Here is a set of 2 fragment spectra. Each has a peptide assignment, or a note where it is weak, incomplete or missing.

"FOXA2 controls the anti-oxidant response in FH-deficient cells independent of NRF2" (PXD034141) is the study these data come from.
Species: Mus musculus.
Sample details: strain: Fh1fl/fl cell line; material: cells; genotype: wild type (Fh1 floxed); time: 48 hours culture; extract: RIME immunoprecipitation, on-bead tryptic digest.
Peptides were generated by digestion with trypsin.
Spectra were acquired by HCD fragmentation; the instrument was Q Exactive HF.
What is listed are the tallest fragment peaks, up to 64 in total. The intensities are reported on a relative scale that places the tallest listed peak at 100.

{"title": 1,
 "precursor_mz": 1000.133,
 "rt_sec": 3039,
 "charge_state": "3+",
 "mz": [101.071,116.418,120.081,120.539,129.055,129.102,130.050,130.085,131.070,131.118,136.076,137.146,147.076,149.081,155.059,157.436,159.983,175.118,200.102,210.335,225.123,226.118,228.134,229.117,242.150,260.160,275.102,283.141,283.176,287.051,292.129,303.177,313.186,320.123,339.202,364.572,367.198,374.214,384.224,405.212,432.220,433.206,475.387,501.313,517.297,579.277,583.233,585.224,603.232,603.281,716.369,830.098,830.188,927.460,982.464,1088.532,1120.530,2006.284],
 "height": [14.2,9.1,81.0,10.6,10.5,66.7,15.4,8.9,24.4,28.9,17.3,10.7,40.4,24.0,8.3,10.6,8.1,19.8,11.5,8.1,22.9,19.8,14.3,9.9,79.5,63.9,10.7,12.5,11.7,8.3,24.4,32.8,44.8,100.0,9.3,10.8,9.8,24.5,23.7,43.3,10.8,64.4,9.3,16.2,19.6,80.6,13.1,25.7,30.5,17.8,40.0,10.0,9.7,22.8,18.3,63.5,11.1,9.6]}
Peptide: LQAALDNEAGGRPAM[+15.9949]EPGN[+0.9840]GSLDLGGDAAGR at M+1, 55%; or LQAALDN[+0.9840]EAGGRPAM[+15.9949]EPGN[+0.9840]GSLDLGGDAAGR, 20%; or LQAALDN[+0.9840]EAGGRPAM[+15.9949]EPGNGSLDLGGDAAGR at M+1, 5%
Peaks accounted for (best match): {"175.118": "y1", "303.177": "y3", "374.214": "y4", "603.281": "y7", "716.369": "y8", "1088.532": "y12", "242.150": "b2", "313.186": "b3", "384.224": "b4", "927.460": "y10-NH3", "225.123": "b2-NH3", "367.198": "b4-NH3", "200.102": "internal AAG", "228.134": "internal LGG", "101.071": "imm(Q)"}

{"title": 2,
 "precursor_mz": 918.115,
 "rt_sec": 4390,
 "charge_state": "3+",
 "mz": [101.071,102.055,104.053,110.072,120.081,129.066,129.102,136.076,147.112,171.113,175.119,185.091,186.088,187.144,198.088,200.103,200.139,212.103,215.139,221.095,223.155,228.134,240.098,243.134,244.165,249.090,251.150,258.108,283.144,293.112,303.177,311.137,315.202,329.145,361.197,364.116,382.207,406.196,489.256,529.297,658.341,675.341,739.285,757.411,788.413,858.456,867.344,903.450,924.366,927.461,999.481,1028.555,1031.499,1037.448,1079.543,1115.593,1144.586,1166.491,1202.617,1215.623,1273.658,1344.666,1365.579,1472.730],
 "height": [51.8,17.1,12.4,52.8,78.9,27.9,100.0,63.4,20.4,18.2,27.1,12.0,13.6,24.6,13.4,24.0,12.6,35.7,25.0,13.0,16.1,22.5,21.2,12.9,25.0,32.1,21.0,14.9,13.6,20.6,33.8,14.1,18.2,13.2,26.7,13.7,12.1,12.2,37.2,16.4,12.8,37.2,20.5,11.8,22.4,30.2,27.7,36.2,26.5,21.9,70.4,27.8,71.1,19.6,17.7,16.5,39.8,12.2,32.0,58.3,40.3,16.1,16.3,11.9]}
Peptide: N[+0.9840]HEEEVQGLEAQIASSGLTVEVDAPK at M+1, 90%
Calculated mass: 2750.3246 Da
Peaks accounted for: {"147.112": "y1", "244.165": "y2", "315.202": "y3", "529.297": "y5", "658.341": "y6", "757.411": "y7", "858.456": "y8", "1028.555": "y10", "1115.593": "y11", "1202.617": "y12", "1273.658": "y13", "739.285": "b6", "867.344": "b7", "924.366": "b8", "1037.448": "b9", "1166.491": "b10", "1365.579": "b12", "129.102": "y1-H2O", "311.137": "internal EAQ-H2O", "329.145": "internal EAQ", "101.071": "imm(Q)", "102.055": "imm(E)", "110.072": "imm(H)"}